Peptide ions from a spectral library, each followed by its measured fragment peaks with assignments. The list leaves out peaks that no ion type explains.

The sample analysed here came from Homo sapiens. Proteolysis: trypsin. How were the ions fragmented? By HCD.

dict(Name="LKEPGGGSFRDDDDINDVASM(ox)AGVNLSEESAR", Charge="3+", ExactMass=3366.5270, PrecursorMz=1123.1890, mz=[242.19, 286.14, 333.19, 371.23, 462.23, 678.31, 745.33, 791.39, 905.43, 916.41, 965.95, 1001.46, 1004.50, 1044.98, 1061.52, 1109.98, 1112.50, 1117.51, 1132.56, 1154.02, 1232.05, 1279.59, 1366.62, 1373.67, 1437.67, 1467.15, 1490.64, 1499.16, 1499.66, 1536.74, 1563.67], intensity=[27, 12, 9, 50, 6, 28, 12, 20, 48, 36, 35, 30, 16, 12, 67, 11, 6, 31, 42, 24, 21, 16, 33, 6, 40, 11, 14, 45, 100, 13, 17], label=["b2", "internal-DVA", "y3", "b3", "y4", "y6", "b14^2+", "y7", "y8", "b17^2+", "b18^2+", "b19^2+", "y9", "b20^2+", "y10", "b21-17^2+", "y21^2+", "parent-17^3+", "y11", "b22^2+", "b24^2+", "y12", "y13", "y14-64", "y14", "y29-64^2+", "y29-17^2+", "y29^2+", "y29^2+ isotope", "y15", "y30^2+"])
ID confidence: 99%

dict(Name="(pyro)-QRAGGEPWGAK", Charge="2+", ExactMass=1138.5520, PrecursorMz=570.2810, mz=[129.10, 130.09, 147.11, 159.09, 200.14, 218.15, 240.14, 251.11, 256.14, 268.14, 275.17, 284.14, 340.16, 341.16, 412.20, 436.19, 453.22, 461.25, 461.71, 554.27, 558.30, 561.27, 582.26, 679.31, 801.39, 837.40, 865.39, 872.42, 894.42, 922.41, 965.45, 993.45], intensity=[40, 32, 46, 12, 5, 24, 5, 5, 9, 16, 46, 9, 5, 9, 6, 6, 8, 11, 8, 23, 39, 5, 100, 17, 8, 39, 21, 13, 12, 52, 44, 28], label=["y1-18", "y1-17", "y1", "immonium W", "y2-18", "y2", "a2", "b2-17", "internal-PW-28", "b2", "y3", "internal-PW", "b7^2+", "internal-PWG", "internal-PWGA", "b5-17", "b5", "y4", "b9^2+", "a6", "y5", "parent-18^2+", "b6", "b7", "y8", "a8", "b8", "y9", "a9", "b9", "a10", "b10"])
ID confidence: 99%

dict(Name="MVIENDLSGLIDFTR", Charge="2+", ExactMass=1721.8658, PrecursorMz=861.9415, mz=[175.12, 203.12, 215.14, 231.12, 243.13, 276.17, 342.20, 344.20, 357.18, 423.24, 472.21, 538.26, 651.35, 685.29, 702.31, 764.44, 821.45, 908.49, 1021.57, 1136.60, 1250.64, 1379.69, 1380.69, 1492.78], intensity=[15, 77, 6, 94, 25, 20, 6, 27, 11, 40, 14, 85, 60, 20, 11, 16, 75, 100, 43, 24, 40, 25, 27, 12], label=["y1", "a2", "internal-IE-28", "b2", "internal-IE", "y2", "internal-VIE", "b3", "internal-IEN", "y3", "internal-IEND", "y4", "y5", "b6-17", "b6", "y6", "y7", "y8", "y9", "y10", "y11", "y12", "y12 isotope", "y13"])
ID confidence: 99%